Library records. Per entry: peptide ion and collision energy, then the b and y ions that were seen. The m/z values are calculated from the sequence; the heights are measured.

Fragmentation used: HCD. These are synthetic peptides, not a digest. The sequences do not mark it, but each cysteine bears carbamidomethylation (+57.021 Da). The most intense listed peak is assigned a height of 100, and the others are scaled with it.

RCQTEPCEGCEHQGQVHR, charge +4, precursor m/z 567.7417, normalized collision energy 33
175.119; 22 = y1
223.102; 6 = b3++
273.626; 5 = b4++
312.178; 15 = y2
317.139; 18 = b2
411.246; 8 = y3
431.226; 9 = y7++
445.198; 27 = b3
446.199; 5 = y11+++
531.893; 50 = y13+++
546.245; 41 = b4
575.762; 5 = y9++
596.326; 31 = y5
604.273; 30 = y10++
668.794; 33 = y11++
675.288; 83 = b5
724.385; 27 = y6
748.810; 46 = y12++
797.336; 100 = y13++
861.444; 15 = y7
990.486; 5 = y8
1207.539; 8 = y10
1336.581; 8 = y11

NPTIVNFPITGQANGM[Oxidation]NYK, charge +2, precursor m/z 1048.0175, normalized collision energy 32
147.113; 7 = y1
212.103; 54 = b2
313.151; 46 = b3
426.235; 28 = b4
525.303; 16 = b5
628.276; 11 = y5
639.346; 11 = b6
742.319; 10 = y6
786.414; 16 = b7
998.436; 32 = y9
1099.484; 15 = y10
1309.620; 100 = y12
1456.689; 28 = y13
1570.732; 12 = y14

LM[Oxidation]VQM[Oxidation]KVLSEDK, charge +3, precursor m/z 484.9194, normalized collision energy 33
147.113; 34 = y1
261.127; 49 = b2
262.140; 80 = y2
296.153; 2 = y5++
360.195; 7 = b3
382.196; 9 = b6++
391.182; 9 = y3
431.730; 3 = b7++
478.214; 68 = y4
483.252; 11 = y8++
488.254; 8 = b4
547.282; 13 = y9++
591.298; 100 = y5
596.816; 52 = y10++
635.289; 6 = b5
670.333; 44 = y11++
690.367; 46 = y6
763.384; 5 = b6
818.462; 15 = y7
862.453; 7 = b7
965.497; 19 = y8
1093.556; 5 = y9

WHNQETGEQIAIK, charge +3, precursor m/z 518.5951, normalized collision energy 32
147.113; 59 = y1
219.598; 5 = b3++
222.663; 1 = y4++
260.197; 35 = y2
283.627; 9 = b4++
286.692; 2 = y5++
324.146; 68 = b2
331.234; 64 = y3
348.148; 14 = b5++
379.724; 2 = y7++
398.672; 10 = b6++
427.183; 5 = b7++
430.248; 7 = y8++
438.188; 28 = b3
444.318; 44 = y4
491.704; 6 = b8++
555.734; 5 = b9++
566.247; 49 = b4
572.377; 47 = y5
695.290; 35 = b5
701.419; 27 = y6
758.441; 100 = y7
796.337; 6 = b6
853.359; 7 = b7
859.488; 41 = y8
982.401; 5 = b8
988.531; 2 = y9
1110.460; 6 = b9
1294.581; 1 = b11

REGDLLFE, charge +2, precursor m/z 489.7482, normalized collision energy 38
148.060; 37 = y1
286.145; 2 = b5++
295.129; 26 = y2
458.199; 100 = b4
571.283; 65 = b5
684.367; 53 = b6
831.436; 5 = b7

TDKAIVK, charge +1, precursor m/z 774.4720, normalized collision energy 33
147.113; 9 = y1
217.082; 2 = b2
246.181; 12 = y2
345.177; 29 = b3
359.265; 20 = y3
416.214; 100 = b4
430.302; 21 = y4
529.298; 66 = b5
558.397; 26 = y5
628.366; 30 = b6

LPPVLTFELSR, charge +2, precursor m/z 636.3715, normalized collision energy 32
175.119; 2 = y1
211.144; 19 = b2
262.151; 1 = y2
308.197; 3 = b3
375.235; 3 = y3
407.265; 5 = b4
504.278; 2 = y4
520.349; 2 = b5
531.303; 12 = y9++
579.830; 100 = y10++
651.346; 5 = y5
752.394; 13 = y6
865.478; 15 = y7
964.546; 6 = y8
1061.599; 65 = y9
1158.652; 1 = y10

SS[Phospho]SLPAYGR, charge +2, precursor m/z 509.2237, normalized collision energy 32
175.119; 2 = y1
232.140; 2 = y2
255.038; 2 = b2
282.150; 18 = y5++
342.070; 1 = b3
395.204; 4 = y3
466.241; 6 = y4
563.294; 100 = y5
676.378; 5 = y6
763.410; 4 = y7

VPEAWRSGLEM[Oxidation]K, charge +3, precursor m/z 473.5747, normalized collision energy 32
147.113; 20 = y1
197.128; 11 = b2
294.148; 36 = y2
326.171; 4 = b3
418.718; 2 = y7++
423.191; 4 = y3
511.758; 11 = y8++
547.277; 80 = y9++
593.296; 2 = y5
611.798; 100 = y10++
660.324; 84 = y11++
680.328; 5 = y6
836.429; 2 = y7
883.442; 4 = b8
1022.509; 4 = y8
1093.546; 5 = y9
1222.589; 2 = y10